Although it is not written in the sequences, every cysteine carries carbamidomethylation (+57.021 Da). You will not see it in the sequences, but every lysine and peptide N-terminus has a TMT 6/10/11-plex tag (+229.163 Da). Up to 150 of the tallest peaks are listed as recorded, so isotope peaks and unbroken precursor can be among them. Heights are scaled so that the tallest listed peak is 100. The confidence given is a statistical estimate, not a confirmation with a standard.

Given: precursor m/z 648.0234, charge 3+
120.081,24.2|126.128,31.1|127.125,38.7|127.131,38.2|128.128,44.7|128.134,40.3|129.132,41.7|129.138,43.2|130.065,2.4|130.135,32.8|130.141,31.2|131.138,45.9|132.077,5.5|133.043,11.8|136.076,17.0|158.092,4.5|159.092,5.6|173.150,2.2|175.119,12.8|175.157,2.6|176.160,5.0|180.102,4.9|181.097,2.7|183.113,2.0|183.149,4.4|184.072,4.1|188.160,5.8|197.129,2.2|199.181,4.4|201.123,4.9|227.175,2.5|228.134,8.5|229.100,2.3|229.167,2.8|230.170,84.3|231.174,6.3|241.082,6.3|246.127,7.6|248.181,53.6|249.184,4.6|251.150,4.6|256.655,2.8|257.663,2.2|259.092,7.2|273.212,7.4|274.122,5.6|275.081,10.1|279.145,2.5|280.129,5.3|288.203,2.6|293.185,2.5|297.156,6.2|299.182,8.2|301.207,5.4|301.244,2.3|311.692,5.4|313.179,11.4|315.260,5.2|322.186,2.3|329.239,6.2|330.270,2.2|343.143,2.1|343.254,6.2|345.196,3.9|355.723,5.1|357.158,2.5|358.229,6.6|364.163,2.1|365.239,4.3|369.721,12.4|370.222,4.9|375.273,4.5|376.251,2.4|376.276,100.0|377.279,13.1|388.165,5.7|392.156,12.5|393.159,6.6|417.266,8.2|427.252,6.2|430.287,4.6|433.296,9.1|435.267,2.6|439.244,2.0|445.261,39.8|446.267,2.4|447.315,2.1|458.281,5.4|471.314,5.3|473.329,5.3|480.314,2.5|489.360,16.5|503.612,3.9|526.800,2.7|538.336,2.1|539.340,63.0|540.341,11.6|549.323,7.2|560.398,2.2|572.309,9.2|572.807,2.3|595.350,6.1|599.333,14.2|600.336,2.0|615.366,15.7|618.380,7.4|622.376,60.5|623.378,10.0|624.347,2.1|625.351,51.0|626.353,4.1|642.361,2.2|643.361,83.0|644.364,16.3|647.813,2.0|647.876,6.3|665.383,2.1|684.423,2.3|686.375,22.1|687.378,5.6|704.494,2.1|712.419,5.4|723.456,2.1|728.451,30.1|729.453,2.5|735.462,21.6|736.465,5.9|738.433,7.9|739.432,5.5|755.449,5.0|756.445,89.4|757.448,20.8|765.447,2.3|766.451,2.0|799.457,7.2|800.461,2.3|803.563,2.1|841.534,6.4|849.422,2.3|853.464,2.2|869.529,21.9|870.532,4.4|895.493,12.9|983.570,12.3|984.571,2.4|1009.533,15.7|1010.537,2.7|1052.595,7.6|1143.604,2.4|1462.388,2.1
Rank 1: AGSPTLLNCLM[Oxidation]YK
ID confidence: firm, 99%
Elemental formula: C80[13C]8H146N18[15N]2O24S2 | Monoisotopic mass: 1941.0469 Da | Backbone bonds with an ion: 11 of 12 | Protein's organism: Homo sapiens | Order not shown by the fragments: P4-T5
Annotated peaks: 126.128: tag reporter, 127.125: tag reporter, 127.131: tag reporter, 128.128: tag reporter, 128.134: tag reporter, 129.132: tag reporter, 129.138: tag reporter, 130.135: tag reporter, 130.141: tag reporter, 131.138: tag reporter, 133.043: imm. C(cam), 136.076: imm. Y, 199.181: int. LL-CO, 227.175: int. LL, 228.134: int. LN, 230.170: cleaved tag, 231.174: cleaved tag 13C, 246.127: int. CL-CO, 273.212: a1, 274.122: int. CL, 275.081: int. NC, 301.207: b1, 358.229: b2, 376.276: y1, 377.279: y1 13C, 388.165: int. LNC, 417.266: a3, 427.252: b3-H2O, 445.261: b3, 446.267: b3 13C, 539.340: y2, 540.341: y2 13C, 615.366: a5, 622.376: y3-CH4SO, 623.378: y3-CH4SO 13C, 625.351: b5-H2O, 626.353: b5-H2O 13C, 643.361: b5, 644.364: b5 13C, 686.375: y3, 687.378: y3 13C, 728.451: a6, 729.453: a6 13C, 735.462: y4-CH4SO, 736.465: y4-CH4SO 13C, 738.433: b6-H2O, 739.432: b6-H2O 13C, 756.445: b6, 757.448: b6 13C, 799.457: y4, 800.461: y4 13C, 841.534: a7, 869.529: b7, 870.532: b7 13C, 895.493: y5-CH4SO, 983.570: b8, 984.571: b8 13C, 1009.533: y6-CH4SO, 1010.537: y6-CH4SO 13C, 1143.604: b9

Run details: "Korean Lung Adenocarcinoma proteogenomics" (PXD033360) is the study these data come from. In terms of species, the sample is from Homo sapiens. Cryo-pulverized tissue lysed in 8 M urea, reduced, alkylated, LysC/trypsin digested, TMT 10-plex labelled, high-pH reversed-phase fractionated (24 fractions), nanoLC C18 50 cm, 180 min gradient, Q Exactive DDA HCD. Experimental condition: material: lung tissue; clinical group: never-smoker lung adenocarcinoma without EGFR or ALK alteration; extract: tryptic peptides, high-pH reversed-phase fraction, global proteome; fraction: 19. Digestion enzyme: trypsin. Fragmentation: HCD; instrument: Q Exactive.